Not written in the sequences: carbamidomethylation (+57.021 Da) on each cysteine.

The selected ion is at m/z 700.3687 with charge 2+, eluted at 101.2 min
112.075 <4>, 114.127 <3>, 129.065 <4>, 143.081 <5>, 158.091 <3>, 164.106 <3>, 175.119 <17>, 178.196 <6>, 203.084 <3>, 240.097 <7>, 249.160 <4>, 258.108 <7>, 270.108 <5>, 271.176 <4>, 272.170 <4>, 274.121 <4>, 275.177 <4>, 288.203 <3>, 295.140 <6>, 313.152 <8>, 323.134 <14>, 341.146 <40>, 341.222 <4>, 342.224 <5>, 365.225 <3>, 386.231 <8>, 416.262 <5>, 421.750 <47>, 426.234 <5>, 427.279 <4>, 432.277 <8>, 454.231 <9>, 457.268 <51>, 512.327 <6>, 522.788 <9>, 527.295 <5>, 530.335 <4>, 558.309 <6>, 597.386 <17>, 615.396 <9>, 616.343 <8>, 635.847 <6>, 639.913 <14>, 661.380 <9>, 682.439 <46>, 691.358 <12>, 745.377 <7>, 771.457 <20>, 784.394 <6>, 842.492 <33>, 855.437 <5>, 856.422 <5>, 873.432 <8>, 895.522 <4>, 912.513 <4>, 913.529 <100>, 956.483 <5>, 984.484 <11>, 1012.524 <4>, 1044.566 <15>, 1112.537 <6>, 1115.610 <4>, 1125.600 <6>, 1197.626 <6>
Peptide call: EQLRQEAEQLR (99%)
Explained intensity: 20% | Bond coverage: 9 of 10 | Cleavage: one end was not made by the enzyme | Stretches of unproven order: L3-R4
Ion assignments:
158.091  y1-NH3
175.119  y1
240.097  b2-H2O
258.108  b2
271.176  y2-NH3
288.203  y2
416.262  y3
527.295  b4
616.343  y5
635.847  y10 2+
691.358  p-H2O 2+
745.377  y6
784.394  b6
855.437  b7
856.422  y7-NH3
873.432  y7
956.483  a8
984.484  b8
1012.524  y8-NH3
1112.537  b9
1125.600  y9-NH3

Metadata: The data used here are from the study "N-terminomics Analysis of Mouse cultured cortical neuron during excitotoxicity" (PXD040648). The sample is from Mus musculus. Experimental condition: strain: C57BL/6; material: primary cortical neurons (embryonic, 7 days in vitro); medium: neurobasal medium with B27; extract: N-terminal peptide enrichment (TAILS); fraction: fraction 1. The peptides result from digestion with trypsin. Note that the data were acquired on LTQ Orbitrap with HCD fragmentation.